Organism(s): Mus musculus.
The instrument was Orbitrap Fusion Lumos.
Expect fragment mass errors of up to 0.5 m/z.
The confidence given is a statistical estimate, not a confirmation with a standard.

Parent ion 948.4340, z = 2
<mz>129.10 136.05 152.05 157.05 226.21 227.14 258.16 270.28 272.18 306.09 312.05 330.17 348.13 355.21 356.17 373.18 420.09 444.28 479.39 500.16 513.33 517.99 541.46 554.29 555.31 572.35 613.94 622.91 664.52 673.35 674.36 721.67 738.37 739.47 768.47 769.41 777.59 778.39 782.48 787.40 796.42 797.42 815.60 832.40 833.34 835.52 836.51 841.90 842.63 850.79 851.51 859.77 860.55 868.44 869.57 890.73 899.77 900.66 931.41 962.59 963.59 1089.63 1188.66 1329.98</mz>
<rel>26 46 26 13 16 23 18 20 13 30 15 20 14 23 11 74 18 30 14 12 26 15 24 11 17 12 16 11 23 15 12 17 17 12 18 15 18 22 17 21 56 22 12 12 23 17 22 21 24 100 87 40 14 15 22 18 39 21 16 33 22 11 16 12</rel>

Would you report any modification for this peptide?
Yes. To report: phosphorylation on S10 and phosphorylation on T14.

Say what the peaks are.
373.18 [y(3)] | 554.29 [y(4)] | 836.51 [y(7)] | 270.28 [b(2)] | 541.46 [b(5)] | 796.42 [b(8)] | 258.16 [y(2)-H2O] | 355.21 [y(3)-H2O] | 738.37 [y(7)-H3PO4] | 1089.63 [y(10)-H3PO4] | 778.39 [b(8)-H2O] | 962.59 [b(10)-H3PO4] | 622.91 [b(13)-H3PO4++] | 129.10 [a(1) or y(1)-H2O] | 513.33 [y(5)-H3PO4 or a(5)] | 899.77 [parent-H3PO4++] | 797.42 [b(8) M+1] | 963.59 [b(10)-H3PO4 M+1]

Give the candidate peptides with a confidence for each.
RLPSSPASPS[Phospho]PKGT[Phospho]PEK
Certainty: 0.98

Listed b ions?
b2, b5 and b8.